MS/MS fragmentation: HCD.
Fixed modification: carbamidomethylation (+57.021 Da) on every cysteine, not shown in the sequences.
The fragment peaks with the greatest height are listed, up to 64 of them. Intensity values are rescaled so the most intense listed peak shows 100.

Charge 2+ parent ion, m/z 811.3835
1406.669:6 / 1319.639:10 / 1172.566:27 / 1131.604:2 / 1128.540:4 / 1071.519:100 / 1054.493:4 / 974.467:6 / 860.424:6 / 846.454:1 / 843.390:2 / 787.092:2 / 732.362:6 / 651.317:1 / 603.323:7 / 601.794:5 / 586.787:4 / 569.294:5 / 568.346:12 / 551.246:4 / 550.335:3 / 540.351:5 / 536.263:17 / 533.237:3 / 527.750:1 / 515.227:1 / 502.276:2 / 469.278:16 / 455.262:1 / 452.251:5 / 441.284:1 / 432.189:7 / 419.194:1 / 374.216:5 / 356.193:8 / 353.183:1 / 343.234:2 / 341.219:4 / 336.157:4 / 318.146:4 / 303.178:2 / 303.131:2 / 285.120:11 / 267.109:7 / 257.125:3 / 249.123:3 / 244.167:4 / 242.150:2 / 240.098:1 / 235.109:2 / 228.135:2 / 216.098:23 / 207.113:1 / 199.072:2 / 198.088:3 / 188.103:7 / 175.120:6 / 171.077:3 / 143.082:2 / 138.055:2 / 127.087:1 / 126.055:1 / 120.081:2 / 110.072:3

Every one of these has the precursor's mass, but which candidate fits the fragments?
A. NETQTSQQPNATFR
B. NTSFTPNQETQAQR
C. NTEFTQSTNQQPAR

(B)
Tally of matched b and y ions: 1 for A, 17 for B and 3 for C.

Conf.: confident
Labelled peaks: 1071.52 is y9, 1172.57 is y10, 216.10 is b2, 536.26 is y9++, 285.12 is b3-H2O, 1319.64 is y11, 432.19 is b4-H2O, 603.32 is y5, 188.10 is a2, 732.36 is y6, 1406.67 is y12, 860.42 is y7, 175.12 is y1, 974.47 is y8, 374.22 is y3, 586.79 is y10++, 318.15 is TSF-H2O internal, 1054.49 is y9-NH3, 336.16 is TSF internal, 551.25 is b5, 533.24 is b5-H2O, 198.09 is b2-H2O, 249.12 is FT internal, 120.08 is imm. F, 235.11 is SF internal, 303.18 is y2, 303.13 is b3, 199.07 is b2-NH3, 843.39 is y7-NH3, 502.28 is y4, 527.75 is y9-NH3++, 651.32 is y11-H2O++, 207.11 is SF-CO internal